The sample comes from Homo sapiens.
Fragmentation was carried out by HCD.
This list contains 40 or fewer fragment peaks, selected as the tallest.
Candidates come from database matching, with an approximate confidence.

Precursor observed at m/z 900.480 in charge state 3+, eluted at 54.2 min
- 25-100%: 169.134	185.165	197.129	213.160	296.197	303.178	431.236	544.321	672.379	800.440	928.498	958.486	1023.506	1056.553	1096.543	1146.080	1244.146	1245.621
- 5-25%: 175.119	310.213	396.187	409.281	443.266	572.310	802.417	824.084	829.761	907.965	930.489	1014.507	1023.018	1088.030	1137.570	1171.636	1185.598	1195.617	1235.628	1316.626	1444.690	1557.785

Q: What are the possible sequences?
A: VLPVVFETEKLQMEQQQQLQQR
Confidence in the match: 99%

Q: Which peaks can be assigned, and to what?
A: 169.134: int(PV-CO) | 175.119: y1 | 185.165: a2 | 197.129: int(PV) | 213.160: b2 | 296.197: int(PVV) | 303.178: y2 | 310.213: b3 | 409.281: b4 | 431.236: y3 | 443.266: int(PVVF) | 544.321: y4 | 572.310: int(PVVFE) | 672.379: y5 | 800.440: y6 | 829.761: y20+++ | 907.965: y14++ | 928.498: y7 | 958.486: y15++ | 1023.018: y16++ | 1056.553: y8 | 1088.030: y17-NH3++ | 1096.543: y17++ | 1137.570: y18-NH3++ | 1146.080: y18++ | 1185.598: y9 | 1195.617: y19++ | 1235.628: y20-NH3++ | 1244.146: y20++ | 1444.690: y11 | 1557.785: y12